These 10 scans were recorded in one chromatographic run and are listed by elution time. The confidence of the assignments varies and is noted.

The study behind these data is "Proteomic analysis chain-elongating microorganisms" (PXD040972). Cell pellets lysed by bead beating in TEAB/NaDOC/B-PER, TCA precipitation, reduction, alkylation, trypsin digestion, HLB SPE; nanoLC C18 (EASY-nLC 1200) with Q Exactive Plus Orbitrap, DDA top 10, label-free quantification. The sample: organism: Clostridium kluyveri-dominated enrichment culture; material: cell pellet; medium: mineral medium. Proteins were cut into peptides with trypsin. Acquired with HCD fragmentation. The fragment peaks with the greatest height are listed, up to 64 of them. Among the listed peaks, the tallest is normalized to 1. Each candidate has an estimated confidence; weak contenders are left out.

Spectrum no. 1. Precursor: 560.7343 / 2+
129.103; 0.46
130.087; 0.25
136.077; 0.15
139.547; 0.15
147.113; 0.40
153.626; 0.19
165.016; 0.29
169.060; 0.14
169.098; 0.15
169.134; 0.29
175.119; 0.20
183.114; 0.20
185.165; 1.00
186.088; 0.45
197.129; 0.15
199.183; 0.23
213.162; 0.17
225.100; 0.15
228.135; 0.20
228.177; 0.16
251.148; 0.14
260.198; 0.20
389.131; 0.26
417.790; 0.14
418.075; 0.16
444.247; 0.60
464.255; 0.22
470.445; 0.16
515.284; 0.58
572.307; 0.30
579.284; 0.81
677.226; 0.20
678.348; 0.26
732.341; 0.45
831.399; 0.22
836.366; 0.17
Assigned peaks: no ion series assigned
Potential peptides: no confident match

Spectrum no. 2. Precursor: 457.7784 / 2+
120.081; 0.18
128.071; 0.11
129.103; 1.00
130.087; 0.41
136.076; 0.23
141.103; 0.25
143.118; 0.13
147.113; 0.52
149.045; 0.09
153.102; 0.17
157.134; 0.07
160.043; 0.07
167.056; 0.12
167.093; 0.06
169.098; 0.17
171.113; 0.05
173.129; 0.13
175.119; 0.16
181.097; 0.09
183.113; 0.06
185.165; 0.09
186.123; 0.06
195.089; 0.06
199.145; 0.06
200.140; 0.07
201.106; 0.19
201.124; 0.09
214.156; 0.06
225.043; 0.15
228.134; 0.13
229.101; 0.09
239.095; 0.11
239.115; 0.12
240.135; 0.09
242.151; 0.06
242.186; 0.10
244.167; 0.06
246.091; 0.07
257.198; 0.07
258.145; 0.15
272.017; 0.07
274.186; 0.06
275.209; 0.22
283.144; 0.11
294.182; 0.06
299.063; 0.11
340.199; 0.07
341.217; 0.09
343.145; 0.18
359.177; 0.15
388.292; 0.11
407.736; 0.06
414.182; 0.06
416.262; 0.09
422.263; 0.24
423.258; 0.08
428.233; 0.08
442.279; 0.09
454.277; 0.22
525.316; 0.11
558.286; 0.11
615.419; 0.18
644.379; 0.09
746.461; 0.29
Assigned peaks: 129.103 y1-H2O+ | 147.113 y1+ | 130.087 y1-NH3+ | 746.461 y6+ | 141.103 a2+ | 422.263 y7++ | 275.209 y2+ | 615.419 y5+ | 343.145 PMN internal | 169.098 b2+ | 359.177 MNI internal | 388.292 y3+ | 341.217 NII internal | 257.198 y2-H2O+ | 414.182 b4+
Potential peptides: {"APMNIIKK": "95%"}

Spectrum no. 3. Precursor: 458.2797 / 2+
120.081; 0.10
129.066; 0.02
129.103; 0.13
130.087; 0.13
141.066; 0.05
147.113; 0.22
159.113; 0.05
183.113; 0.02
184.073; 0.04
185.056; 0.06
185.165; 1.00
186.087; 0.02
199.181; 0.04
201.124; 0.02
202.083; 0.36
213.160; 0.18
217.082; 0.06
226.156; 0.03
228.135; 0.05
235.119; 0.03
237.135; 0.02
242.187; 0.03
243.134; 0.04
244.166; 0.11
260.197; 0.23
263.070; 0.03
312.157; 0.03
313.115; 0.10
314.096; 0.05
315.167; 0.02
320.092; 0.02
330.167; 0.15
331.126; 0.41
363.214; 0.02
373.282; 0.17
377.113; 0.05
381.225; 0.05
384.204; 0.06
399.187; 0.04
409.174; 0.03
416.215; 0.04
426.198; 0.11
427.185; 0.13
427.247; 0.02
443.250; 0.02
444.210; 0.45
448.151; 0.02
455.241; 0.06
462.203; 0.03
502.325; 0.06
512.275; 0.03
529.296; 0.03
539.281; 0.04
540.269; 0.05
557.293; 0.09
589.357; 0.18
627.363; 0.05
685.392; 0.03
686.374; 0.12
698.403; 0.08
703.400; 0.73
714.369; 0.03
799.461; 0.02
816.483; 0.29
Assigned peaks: 185.165 a2+ | 703.400 y6+ | 444.210 LNSE internal | 331.126 NSE internal | 202.083 NS internal | 816.483 y7+ | 260.197 y2+ | 147.113 y1+ | 589.357 y5+ | 213.160 b2+ | 373.282 y3+ | 330.167 SEL internal | 129.103 y1-H2O+ | 130.087 y1-NH3+ | 686.374 y6-NH3+ | 313.115 NSE-H2O internal | 217.082 SE internal | 502.325 y4+ | 228.135 LN internal | 243.134 EL internal | 184.073 NS-H2O internal | 242.187 y2-H2O+ | 685.392 y6-H2O+ | 312.157 SEL-H2O internal | 799.461 y7-NH3+ | 315.167 LNS internal | 443.250 SELI internal
Potential peptides: {"VLNSELIK": "99%"}

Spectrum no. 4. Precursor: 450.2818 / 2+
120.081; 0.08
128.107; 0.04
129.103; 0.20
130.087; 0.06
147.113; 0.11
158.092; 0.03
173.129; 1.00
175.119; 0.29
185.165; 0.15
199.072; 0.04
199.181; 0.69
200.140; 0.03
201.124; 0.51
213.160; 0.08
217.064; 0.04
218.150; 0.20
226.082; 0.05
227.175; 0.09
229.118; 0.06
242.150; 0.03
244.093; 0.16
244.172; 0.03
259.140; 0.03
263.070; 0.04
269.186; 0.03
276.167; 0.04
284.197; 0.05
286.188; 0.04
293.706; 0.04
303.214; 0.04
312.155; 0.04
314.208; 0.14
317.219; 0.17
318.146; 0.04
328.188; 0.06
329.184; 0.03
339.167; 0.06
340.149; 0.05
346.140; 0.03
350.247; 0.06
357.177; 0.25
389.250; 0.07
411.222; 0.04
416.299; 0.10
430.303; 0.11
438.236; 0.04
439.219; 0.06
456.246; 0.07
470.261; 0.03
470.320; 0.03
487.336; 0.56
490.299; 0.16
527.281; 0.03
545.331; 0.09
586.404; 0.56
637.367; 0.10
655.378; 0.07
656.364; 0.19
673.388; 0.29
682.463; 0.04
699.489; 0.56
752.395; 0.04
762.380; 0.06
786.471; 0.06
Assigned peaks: 199.181 a2+ | 201.124 y2-NH3+ | 673.388 y6+ | 357.177 IQD internal | 129.103 y1-H2O+ | 218.150 y2+ | 656.364 y6-NH3+ | 317.219 y3+ | 147.113 y1+ | 430.303 y4+ | 227.175 b2+ | 545.331 y5+ | 456.246 QDIV internal | 655.378 y6-H2O+ | 786.471 y7+ | 328.188 DIV internal | 130.087 y1-NH3+ | 284.197 IVA internal | 200.140 y2-H2O+ | 470.261 b4+
Potential peptides: {"LIQDIVAK": "99%"}

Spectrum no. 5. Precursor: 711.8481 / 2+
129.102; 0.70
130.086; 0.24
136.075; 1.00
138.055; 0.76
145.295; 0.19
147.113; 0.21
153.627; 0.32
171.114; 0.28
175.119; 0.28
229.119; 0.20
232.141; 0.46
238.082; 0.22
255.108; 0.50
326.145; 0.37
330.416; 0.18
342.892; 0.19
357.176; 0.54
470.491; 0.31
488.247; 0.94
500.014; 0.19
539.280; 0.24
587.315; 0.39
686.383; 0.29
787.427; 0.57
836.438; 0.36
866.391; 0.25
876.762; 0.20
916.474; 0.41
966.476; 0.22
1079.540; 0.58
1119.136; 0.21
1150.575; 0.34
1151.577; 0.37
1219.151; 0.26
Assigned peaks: 136.075 immonium Y | 488.247 y4+ | 1079.540 y9+ | 787.427 y7+ | 255.108 b3-H2O+ | 916.474 y8+ | 587.315 y5+ | 1151.577 y10+ isotope | 326.145 b4-H2O+ | 1150.575 y10+ | 686.383 y6+ | 175.119 y1+
Potential peptides: {"NGTAYETVVPSER": "99%"}

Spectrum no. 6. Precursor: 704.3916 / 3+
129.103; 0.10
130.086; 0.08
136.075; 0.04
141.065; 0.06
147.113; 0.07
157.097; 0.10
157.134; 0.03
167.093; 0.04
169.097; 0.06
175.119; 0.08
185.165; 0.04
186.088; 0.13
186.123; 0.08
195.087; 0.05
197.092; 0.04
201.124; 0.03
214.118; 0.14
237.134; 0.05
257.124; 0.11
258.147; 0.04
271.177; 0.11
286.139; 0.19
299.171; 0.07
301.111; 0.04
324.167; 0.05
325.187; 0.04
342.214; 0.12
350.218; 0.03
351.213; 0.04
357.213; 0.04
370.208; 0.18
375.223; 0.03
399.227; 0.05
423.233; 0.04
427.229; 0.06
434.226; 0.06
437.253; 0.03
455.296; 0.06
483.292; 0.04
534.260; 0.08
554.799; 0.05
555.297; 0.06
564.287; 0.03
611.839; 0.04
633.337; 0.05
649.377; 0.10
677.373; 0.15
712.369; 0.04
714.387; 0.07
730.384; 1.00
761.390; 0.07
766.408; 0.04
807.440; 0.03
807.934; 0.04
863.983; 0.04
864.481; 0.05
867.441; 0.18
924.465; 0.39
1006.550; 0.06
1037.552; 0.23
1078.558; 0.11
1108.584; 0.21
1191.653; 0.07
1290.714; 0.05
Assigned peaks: 286.139 b3+ | 1078.558 y9+ | 129.103 a2+ | 157.097 b2+ | 130.086 y1-NH3+ | 1191.653 y10+ | 147.113 y1+ | 714.387 y12++ | 1006.550 y18++ | 864.481 y15++ isotope | 1290.714 y11+ | 863.983 y15++ | 258.147 a3+ | 357.213 y3-H2O+ | 807.440 y14++ | 375.223 y3+
Potential peptides: {"VGEVISVHVIPRPHTDVEK": "60%", "VGELVSVHVIPRPHTDVEK": "35%"}

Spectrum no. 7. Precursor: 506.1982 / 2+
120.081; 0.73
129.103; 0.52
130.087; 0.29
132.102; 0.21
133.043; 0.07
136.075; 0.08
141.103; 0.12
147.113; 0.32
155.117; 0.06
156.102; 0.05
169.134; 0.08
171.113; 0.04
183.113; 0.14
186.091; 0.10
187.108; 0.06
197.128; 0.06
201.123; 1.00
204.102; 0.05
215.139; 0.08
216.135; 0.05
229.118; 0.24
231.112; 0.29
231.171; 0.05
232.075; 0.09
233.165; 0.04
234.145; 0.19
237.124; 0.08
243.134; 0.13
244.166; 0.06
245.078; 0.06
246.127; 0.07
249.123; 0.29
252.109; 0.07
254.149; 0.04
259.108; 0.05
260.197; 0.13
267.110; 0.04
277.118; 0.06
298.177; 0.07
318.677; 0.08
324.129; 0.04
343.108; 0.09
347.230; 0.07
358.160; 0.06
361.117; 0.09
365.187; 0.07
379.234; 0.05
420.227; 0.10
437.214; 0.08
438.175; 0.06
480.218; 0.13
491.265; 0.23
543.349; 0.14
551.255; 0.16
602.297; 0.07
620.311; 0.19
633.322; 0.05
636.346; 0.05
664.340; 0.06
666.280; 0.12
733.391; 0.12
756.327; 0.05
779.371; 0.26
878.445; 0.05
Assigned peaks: no ion series assigned
Potential peptides: no peptide assigned

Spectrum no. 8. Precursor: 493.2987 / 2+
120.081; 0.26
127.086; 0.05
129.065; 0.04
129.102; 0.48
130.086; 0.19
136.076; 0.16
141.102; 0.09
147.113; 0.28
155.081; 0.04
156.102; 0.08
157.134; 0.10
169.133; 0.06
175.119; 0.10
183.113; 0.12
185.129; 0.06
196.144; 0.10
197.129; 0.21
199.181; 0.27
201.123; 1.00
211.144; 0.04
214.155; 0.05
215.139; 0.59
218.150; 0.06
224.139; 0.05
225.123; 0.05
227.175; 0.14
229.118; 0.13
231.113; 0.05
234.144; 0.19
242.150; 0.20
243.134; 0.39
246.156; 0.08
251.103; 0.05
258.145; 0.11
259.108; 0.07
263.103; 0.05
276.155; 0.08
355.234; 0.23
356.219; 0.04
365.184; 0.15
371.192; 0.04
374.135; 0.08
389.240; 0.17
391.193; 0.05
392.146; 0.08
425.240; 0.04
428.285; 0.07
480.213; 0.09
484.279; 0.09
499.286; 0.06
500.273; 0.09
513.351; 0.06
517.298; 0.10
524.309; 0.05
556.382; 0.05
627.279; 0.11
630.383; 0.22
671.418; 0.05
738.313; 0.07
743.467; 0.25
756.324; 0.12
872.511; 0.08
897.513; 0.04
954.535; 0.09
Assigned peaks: 215.139 a2+ | 129.102 y1-H2O+ | 243.134 b2+ | 147.113 y1+ | 743.467 y6+ | 355.234 ILQ internal | 630.383 y5+ | 130.086 y1-NH3+ | 389.240 y3+ | 258.145 y2-H2O+ | 517.298 y4+ | 484.279 EILQ internal | 500.273 y4-NH3+ | 276.155 y2+ | 872.511 y7+ | 499.286 y4-H2O+ | 225.123 b2-H2O+ | 356.219 b3+ | 371.192 QIE internal
Potential peptides: {"LEILQIEK": "99%"}

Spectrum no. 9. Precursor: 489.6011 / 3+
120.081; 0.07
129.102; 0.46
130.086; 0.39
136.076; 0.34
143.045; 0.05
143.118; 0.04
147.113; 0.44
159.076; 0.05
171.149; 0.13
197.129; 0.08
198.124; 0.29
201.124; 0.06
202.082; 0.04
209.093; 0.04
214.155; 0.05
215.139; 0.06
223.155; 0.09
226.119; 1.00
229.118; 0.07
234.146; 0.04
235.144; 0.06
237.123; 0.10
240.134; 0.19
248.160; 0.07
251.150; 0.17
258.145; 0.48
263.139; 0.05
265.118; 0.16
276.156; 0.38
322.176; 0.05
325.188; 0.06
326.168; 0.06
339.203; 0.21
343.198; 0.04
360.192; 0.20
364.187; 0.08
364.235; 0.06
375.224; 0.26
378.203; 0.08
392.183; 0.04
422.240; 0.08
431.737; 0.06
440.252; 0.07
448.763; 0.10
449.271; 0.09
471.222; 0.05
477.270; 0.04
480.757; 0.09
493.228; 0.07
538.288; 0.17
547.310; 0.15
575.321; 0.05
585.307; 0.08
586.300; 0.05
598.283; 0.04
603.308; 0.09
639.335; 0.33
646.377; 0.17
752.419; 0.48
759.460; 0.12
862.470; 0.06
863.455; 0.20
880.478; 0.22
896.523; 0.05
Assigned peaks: 258.145 y2-H2O+ | 129.102 y1-H2O+ | 147.113 y1+ | 130.086 y1-NH3+ | 276.156 y2+ | 646.377 y6+ | 547.310 y5+ | 759.460 y7+ | 448.763 y8++ | 440.252 y8-NH3++ | 364.235 IIH internal | 896.523 y8+ | 202.082 a2+
Potential peptides: {"NDDIIHIVGTIEK": "95%"}

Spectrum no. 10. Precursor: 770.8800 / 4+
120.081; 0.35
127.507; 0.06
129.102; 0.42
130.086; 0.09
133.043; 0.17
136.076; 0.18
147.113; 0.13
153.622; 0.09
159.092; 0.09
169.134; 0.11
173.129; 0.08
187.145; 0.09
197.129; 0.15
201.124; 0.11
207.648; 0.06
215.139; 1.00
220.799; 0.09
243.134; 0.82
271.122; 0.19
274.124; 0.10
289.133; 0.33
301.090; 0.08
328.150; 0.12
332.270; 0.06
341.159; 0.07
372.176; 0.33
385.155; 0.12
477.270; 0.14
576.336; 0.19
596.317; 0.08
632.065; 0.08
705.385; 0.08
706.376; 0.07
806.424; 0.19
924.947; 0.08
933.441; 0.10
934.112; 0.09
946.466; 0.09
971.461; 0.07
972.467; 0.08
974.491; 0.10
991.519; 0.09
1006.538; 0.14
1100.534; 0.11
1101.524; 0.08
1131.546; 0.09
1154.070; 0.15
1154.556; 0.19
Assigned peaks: no ion series assigned
Potential peptides: no reliable match